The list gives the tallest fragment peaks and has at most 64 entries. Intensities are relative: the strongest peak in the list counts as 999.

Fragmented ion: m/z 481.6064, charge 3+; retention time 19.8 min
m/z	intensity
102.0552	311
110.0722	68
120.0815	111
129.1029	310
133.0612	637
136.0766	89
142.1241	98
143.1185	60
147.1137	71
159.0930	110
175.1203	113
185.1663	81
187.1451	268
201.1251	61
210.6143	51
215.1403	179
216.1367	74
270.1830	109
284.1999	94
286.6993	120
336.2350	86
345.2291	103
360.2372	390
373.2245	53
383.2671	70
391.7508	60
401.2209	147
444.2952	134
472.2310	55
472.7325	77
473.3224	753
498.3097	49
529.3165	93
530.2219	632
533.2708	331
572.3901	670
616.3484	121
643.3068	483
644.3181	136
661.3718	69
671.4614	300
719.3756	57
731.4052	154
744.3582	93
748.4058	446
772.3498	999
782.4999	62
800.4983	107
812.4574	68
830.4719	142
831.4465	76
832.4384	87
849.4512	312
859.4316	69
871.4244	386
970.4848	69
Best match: REEDIEVVIGRK (confidence 99%)
Mods: none
Chemical formula: C61H107N19O21
Calculated mass: 1441.7889 Da
Mass error: +5.9 ppm
Matched intensity: 55%
Bond coverage: 7 of 11
Source protein: D-3-phosphoglycerate dehydrogenase (SAMN02745219_03140, A0A1M6LFM6)
Position in protein: 20-31
Precursor neutral mass: 1441.797 Da
Stretches of unproven order: R1-D4, G10-R11
Assigned peaks:
102.0552	311	immonium E
110.0722	68	?
120.0815	111	?
129.1029	310	y1-H2O
133.0612	637	?
136.0766	89	?
142.1241	98	?
143.1185	60	?
147.1137	71	y1
159.0930	110	?
175.1203	113	?
185.1663	81	?
187.1451	268	?
201.1251	61	?
210.6143	51	?
215.1403	179	?
216.1367	74	?
270.1830	109	internal-VIG
284.1999	94	?
286.6993	120	y5^2+
336.2350	86	y6^2+
345.2291	103	?
360.2372	390	y3
373.2245	53	?
383.2671	70	?
391.7508	60	y7-H2O^2+
401.2209	147	?
444.2952	134	?
472.2310	55	?
472.7325	77	?
473.3224	753	y4
498.3097	49	?
529.3165	93	?
530.2219	632	b4
533.2708	331	?
572.3901	670	y5
616.3484	121	?
643.3068	483	b5
644.3181	136	?
661.3718	69	?
671.4614	300	y6
719.3756	57	?
731.4052	154	?
744.3582	93	a6
748.4058	446	?
772.3498	999	b6
782.4999	62	y7-H2O
800.4983	107	y7
812.4574	68	?
830.4719	142	?
831.4465	76	?
832.4384	87	?
849.4512	312	?
859.4316	69	?
871.4244	386	b7
970.4848	69	b8

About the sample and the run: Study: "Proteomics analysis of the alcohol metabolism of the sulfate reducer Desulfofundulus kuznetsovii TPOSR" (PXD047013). Sampled organism(s): Desulfofundulus sp. TPOSR. Sample conditions: strain: TPOSR (DSM 110707); genome: GCF_011393055.1; material: cells; treatment: lactate (20 mM) as electron donor; time: mid-exponential phase. The sample was digested using trypsin. Tandem mass spectra were obtained on Orbitrap Exploris 480 by means of HCD fragmentation.